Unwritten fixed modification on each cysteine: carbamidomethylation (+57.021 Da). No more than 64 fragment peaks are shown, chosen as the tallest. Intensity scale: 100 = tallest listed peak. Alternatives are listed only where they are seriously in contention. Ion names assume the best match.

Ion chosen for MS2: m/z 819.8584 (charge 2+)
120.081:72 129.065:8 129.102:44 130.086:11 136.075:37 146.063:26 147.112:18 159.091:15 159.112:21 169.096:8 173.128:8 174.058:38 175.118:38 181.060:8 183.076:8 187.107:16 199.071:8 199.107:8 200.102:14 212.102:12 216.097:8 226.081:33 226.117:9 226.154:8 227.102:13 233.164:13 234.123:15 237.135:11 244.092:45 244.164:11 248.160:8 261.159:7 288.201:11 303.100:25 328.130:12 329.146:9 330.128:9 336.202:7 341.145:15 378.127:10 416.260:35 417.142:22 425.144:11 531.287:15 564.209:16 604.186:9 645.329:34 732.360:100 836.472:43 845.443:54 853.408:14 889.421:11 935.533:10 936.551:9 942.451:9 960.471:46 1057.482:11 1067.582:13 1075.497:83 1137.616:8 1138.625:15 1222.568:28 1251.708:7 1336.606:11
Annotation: 120.08: Imm-F, 146.06: a1, 174.06: b1, 175.12: y1, 216.10: EN-CO internal, 226.08: EN-H2O internal, 244.09: EN internal, 288.20: y2, 303.10: b2, 378.13: FDD internal, 416.26: y3, 417.14: b3, 531.29: y4, 564.21: b4, 645.33: y5, 732.36: y6, 845.44: y7, 960.47: y8, 1057.48: y9-H2O, 1075.50: y9, 1222.57: y10, 1336.61: y11
Call: [+42.0106]-MENFDDLSNDQLR
ID confidence: 99%
Modified residues: acetylation on the N-terminus
Calculated monoisotopic mass: 1637.6992 Da
Share of listed intensity explained: 58%
Bonds covered: 12 of 12
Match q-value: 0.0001
From protein: AAEL001580-PA (AaeL_AAEL001580, A0A1S4EZ60)
Position in protein: 1-13
Species: Aedes aegypti
Residues the ladder does not order: none

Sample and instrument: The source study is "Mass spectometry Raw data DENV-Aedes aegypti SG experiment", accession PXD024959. The study covers Aedes aegypti and Dengue virus. The study looks for Aedes aegypti salivary gland proteins that bind dengue virus particles. Sucrose-purified DENV2 virions were incubated with or without salivary gland extract, re-purified on a sucrose gradient and analysed by LC-MS/MS in three biological replicates. Candidate binders were then tested by RNAi in cells and mosquitoes. Protein cleavage by trypsin.